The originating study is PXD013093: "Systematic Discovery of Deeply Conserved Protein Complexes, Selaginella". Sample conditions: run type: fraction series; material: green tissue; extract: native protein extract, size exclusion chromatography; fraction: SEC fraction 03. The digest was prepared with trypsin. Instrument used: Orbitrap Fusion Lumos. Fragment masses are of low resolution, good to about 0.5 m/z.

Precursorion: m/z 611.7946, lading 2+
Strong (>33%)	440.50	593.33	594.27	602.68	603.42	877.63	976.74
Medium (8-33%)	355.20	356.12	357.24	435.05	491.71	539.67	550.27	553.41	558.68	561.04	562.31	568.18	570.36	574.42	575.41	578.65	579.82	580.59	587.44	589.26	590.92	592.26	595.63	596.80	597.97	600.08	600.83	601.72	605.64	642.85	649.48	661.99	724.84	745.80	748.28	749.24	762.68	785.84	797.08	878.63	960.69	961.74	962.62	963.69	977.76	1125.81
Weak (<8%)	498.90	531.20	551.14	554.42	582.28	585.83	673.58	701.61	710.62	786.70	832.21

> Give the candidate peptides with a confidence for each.
  M(+15.99)VVDLVDMER (prob. 99%)

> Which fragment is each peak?
550.27 = y4 | 551.14 = y4 isotope | 574.42 = b5 | 602.68 = p-H2O^2+ | 649.48 = y5 | 673.58 = b6 | 762.68 = y6 | 877.63 = y7 | 878.63 = y7 isotope | 976.74 = y8 | 977.76 = y8 isotope

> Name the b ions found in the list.
b5 and b6.

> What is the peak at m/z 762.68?
Ion: y6. m/z: 762.68. Corresponds to the last 6 residues (LVDMER), charge 1+.